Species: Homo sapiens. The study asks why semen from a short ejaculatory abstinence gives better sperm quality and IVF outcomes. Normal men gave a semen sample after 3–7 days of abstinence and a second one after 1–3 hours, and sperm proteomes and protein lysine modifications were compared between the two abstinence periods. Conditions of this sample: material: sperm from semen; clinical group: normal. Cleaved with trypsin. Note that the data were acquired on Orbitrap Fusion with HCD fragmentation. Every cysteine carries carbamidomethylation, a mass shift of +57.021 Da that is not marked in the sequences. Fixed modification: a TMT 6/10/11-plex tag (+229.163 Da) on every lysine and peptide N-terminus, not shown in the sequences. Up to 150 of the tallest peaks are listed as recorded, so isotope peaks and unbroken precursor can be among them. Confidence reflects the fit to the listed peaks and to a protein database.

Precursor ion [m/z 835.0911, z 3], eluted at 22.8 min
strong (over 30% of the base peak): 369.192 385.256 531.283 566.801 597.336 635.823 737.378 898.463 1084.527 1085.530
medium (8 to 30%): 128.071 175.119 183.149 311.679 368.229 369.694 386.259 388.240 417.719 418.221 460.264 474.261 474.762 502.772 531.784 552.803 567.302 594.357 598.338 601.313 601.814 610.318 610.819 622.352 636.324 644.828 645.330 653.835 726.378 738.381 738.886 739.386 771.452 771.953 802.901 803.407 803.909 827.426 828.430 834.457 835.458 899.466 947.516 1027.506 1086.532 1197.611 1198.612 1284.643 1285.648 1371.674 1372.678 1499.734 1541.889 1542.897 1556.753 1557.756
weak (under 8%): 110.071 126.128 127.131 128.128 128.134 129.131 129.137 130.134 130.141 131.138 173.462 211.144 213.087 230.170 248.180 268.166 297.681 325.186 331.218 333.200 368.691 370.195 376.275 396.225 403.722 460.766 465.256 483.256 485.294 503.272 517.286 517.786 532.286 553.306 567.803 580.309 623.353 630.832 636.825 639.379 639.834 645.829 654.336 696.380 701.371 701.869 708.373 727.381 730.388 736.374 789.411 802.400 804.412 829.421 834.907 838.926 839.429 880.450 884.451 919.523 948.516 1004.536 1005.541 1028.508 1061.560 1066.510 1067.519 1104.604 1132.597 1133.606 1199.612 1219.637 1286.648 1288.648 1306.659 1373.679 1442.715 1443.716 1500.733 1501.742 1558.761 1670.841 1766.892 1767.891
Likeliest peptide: TGPHDPLGGASSLGEATEPDPLR
Assignment confidence: 99%
Modified residues: only the fixed ones
Elemental formula: C104[13C]4H172N29[15N]O38
Monoisotopic mass: 2502.2553 Da
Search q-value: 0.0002
From protein: Carboxypeptidase Z (CPZ, Q66K79)
Location: 598-620
Peak labels: 110.071 (imm H), 126.128 (reporter ion), 127.131 (reporter ion), 128.128 (reporter ion), 128.134 (reporter ion), 129.131 (reporter ion), 129.137 (reporter ion), 130.134 (reporter ion), 130.141 (reporter ion), 131.138 (reporter ion), 175.119 (y1), 183.149 (int PL-CO), 211.144 (int PL), 213.087 (int DP), 230.170 (cleaved tag), 268.166 (int PLG), 311.679 (b4^2), 325.186 (int PLGG), 331.218 (b1), 368.229 (y3-NH3), 369.192 (b5^2), 369.694 (b5^2 iso1), 370.195 (b5^2 iso2), 385.256 (y3), 386.259 (y3 iso1), 388.240 (b2), 396.225 (int PLGGA), 417.719 (b6^2), 418.221 (b6^2 iso1), 465.256 (b7-H2O^2), 474.261 (b7^2), 474.762 (b7^2 iso1), 483.256 (y4-NH3), 485.294 (b3), 502.772 (b8^2), 503.272 (b8^2 iso1), 531.283 (b9^2), 531.784 (b9^2 iso1), 532.286 (b9^2 iso2), 566.801 (b10^2), 567.302 (b10^2 iso1), 567.803 (b10^2 iso2), 580.309 (y5-NH3), 594.357 (a4), 597.336 (y5), 598.338 (y5 iso1), 601.313 (b11-H2O^2), 601.814 (b11-H2O^2 iso1), 610.318 (b11^2), 610.819 (b11^2 iso1), 622.352 (b4), 623.353 (b4 iso1), 644.828 (b12-H2O^2), 645.330 (b12-H2O^2 iso1), 645.829 (b12-H2O^2 iso2), 653.835 (b12^2), 654.336 (b12^2 iso1), 701.371 (b13-H2O^2), 701.869 (b13-H2O^2 iso1), 708.373 (y6-H2O), 726.378 (y6), 727.381 (y6 iso1), 737.378 (b5), 738.381 (b5 iso1), 739.386 (b5 iso2), 803.407 (b15^2), 803.909 (b15^2 iso1), 804.412 (b15^2 iso2), 827.426 (y7), 828.430 (y7 iso1), 829.421 (parent-NH3^3), 838.926 (b16^2), 839.429 (b16^2 iso1), 880.450 (y8-H2O), 898.463 (y8), 899.466 (y8 iso1), 919.523 (a7), 947.516 (b7), 948.516 (b7 iso1), 1004.536 (b8), 1005.541 (b8 iso1), 1027.506 (y9), 1028.508 (y9 iso1), 1061.560 (b9), 1066.510 (y10-H2O), 1067.519 (y10-H2O iso1), 1084.527 (y10), 1085.530 (y10 iso1), 1086.532 (y10 iso2), 1104.604 (a10), 1132.597 (b10), 1133.606 (b10 iso1), 1197.611 (y11), 1198.612 (y11 iso1), 1199.612 (y11 iso2), 1219.637 (b11), 1284.643 (y12), 1285.648 (y12 iso1), 1286.648 (y12 iso2), 1288.648 (b12-H2O), 1306.659 (b12), 1371.674 (y13), 1372.678 (y13 iso1), 1373.679 (y13 iso2), 1442.715 (y14), 1443.716 (y14 iso1), 1499.734 (y15), 1500.733 (y15 iso1), 1501.742 (y15 iso2), 1556.753 (y16), 1557.756 (y16 iso1), 1558.761 (y16 iso2), 1766.892 (y18), 1767.891 (y18 iso1)